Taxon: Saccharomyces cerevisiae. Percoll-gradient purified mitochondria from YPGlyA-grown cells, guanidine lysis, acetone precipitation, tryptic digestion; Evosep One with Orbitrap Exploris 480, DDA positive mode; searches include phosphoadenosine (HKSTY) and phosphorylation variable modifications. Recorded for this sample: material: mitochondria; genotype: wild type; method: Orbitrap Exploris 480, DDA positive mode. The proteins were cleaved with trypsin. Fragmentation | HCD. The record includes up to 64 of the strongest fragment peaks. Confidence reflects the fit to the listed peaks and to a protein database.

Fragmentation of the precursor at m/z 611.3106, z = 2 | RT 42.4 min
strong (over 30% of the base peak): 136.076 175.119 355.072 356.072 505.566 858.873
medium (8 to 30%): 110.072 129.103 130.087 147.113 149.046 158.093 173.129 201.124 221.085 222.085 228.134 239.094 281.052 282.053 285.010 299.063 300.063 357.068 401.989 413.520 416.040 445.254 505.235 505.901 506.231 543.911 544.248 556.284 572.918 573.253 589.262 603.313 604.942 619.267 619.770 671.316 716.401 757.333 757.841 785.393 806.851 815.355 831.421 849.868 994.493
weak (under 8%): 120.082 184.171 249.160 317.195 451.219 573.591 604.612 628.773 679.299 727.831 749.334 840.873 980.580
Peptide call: GGLYDINDNLK (0.90)
Molecular formula: C53H84N14O19
Calculated monoisotopic mass: 1220.6037 Da
Precursor error: +2.4 ppm
Share of listed intensity explained: 15%
Bond coverage: 5 of 10
Protein's organism: Saccharomyces cerevisiae
Fragment matches:
m/z 129.103: y1-18
m/z 130.087: y1-17
m/z 136.076: Y immonium
m/z 147.113: y1
m/z 228.134: b3
m/z 506.231: b5
m/z 603.313: y5
m/z 716.401: y6
m/z 831.421: y7
m/z 994.493: y8